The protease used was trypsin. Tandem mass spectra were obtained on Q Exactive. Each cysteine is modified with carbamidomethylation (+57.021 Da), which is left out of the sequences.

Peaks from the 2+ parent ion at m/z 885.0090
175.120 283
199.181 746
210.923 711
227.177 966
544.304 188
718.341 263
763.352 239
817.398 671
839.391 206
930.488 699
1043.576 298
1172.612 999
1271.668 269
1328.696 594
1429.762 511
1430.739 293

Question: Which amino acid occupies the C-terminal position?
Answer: Arginine, written R.

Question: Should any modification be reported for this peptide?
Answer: None to report.

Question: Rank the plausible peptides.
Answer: LLLTGVEILVIDEADR [confident]

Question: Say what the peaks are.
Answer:
175.120  y_1
199.181  a_2
227.177  b_2
718.341  y_6
817.398  y_7
930.488  y_8
1043.576  y_9
1172.612  y_10
1271.668  y_11
1328.696  y_12
1429.762  y_13

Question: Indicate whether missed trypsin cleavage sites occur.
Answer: No.

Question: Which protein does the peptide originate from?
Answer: DEAD-box ATP-dependent RNA helicase RhpA (BruAb1_0947, Q57DH3), residues 143 to 158.

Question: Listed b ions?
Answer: b2.

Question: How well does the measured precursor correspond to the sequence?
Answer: Since the calculated m/z is 885.0064, the error works out to +3.0 ppm.